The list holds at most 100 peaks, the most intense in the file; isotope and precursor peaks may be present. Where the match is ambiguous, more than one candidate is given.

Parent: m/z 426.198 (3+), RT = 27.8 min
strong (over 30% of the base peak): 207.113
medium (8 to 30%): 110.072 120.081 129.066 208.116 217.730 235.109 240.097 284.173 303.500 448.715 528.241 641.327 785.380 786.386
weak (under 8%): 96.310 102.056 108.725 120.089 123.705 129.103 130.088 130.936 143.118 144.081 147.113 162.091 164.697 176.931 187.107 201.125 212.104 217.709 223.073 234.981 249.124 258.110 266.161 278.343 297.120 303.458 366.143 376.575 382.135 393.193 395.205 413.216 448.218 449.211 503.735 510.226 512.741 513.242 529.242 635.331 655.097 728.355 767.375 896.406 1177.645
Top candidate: SFEQGSLDEHK, probability 0.99
Modifications: none; Calculated monoisotopic mass: 1275.5731 Da; Cleavages seen: 8 of 10; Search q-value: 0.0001; Measured neutral mass: 1275.572 Da; Order taken from the database: S1-F2, E3-Q4
Fragment annotation: y1 = 147.11, y2 = 284.17, y3 = 413.22, y3(2+) = 207.11, y4 = 528.24, y5 = 641.33, y6 = 728.36, y7 = 785.38, y7(2+) = 393.19, b2 = 235.11, y1-H2O = 129.10, y1-NH3 = 130.09, y2-H2O = 266.16, y3-H2O = 395.21, y7-H2O = 767.38, y8-NH3 = 896.41, y8-H2O(2+) = 448.22, y8-NH3(2+) = 448.72, y9-H2O(2+) = 512.74, int(SL) = 201.13, int(EQ-H2O) = 240.10, int(EQ) = 258.11, int(DEH) = 382.14, imm(E) = 102.06, imm(H) = 110.07, imm(F) = 120.08, y9-H2O(2+) iso1 = 513.24, y4 iso1 = 529.24, y7 iso1 = 786.39

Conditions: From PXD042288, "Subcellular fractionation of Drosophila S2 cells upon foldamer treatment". Sample organism: Drosophila melanogaster. Sample details: material: cultured cells; medium: Schneider's Drosophila medium; time: 48 h. Digest: trypsin. Instrument: Q Exactive HF, HCD.